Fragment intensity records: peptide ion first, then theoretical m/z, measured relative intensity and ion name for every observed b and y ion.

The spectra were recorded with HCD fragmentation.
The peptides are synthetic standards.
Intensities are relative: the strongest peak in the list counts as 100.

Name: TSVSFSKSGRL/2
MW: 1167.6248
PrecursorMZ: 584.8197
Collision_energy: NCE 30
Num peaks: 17
132.10 11 y1+
189.09 43 b2+
288.16 11 b3+
288.20 3 y2+
345.22 6 y3+
375.19 14 b4+
397.73 11 y7++
432.26 36 y4+
441.25 73 y8++
490.78 68 y9++
519.27 9 b10++
534.30 44 y10++
560.35 25 y5+
647.38 62 y6+
794.45 50 y7+
881.48 100 y8+
980.55 25 y9+

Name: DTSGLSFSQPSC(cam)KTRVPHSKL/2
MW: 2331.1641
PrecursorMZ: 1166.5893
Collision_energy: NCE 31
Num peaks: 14
474.22 14 b5+
561.25 14 b6+
581.34 86 y5+
812.93 14 y14++
886.47 14 y15++
929.98 43 y16++
937.56 14 y8+
993.48 29 b18++
1015.04 29 y18++
1036.99 14 b19++
1058.55 14 y19++
1101.04 86 b20++
1109.08 100 y20++
1409.77 43 y12+

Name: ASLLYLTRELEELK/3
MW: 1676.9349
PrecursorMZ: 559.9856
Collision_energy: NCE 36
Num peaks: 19
147.11 62 y1+
159.08 23 b2+
260.20 62 y2+
272.16 11 b3+
385.24 1 b4+
389.24 8 y3+
509.28 8 y8++
518.28 8 y4+
565.82 29 y9++
631.37 4 y5+
647.36 100 y10++
703.90 79 y11++
760.44 32 y12++
803.96 17 y13++
916.51 2 y7+
1017.56 19 y8+
1130.64 19 y9+
1293.70 15 y10+
1406.79 2 y11+

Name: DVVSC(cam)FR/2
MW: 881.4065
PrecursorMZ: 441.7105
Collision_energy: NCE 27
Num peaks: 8
175.12 3 y1+
215.10 35 b2+
314.17 3 b3+
322.19 3 y2+
334.66 6 y5++
482.22 10 y3+
569.25 67 y4+
668.32 100 y5+

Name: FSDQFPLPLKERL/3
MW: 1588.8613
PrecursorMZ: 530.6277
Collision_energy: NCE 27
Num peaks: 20
132.10 14 y1+
235.11 22 b2+
288.20 3 y2+
350.13 4 b3+
378.24 28 y6++
417.25 4 y3+
434.78 3 y7++
478.19 9 b4+
483.31 31 y8++
545.34 7 y4+
556.84 43 y9++
620.87 21 y10++
625.26 10 b5+
678.39 79 y11++
721.90 100 y12++
729.89 3 b12++
755.48 34 y6+
868.56 3 y7+
965.61 26 y8+
1112.68 3 y9+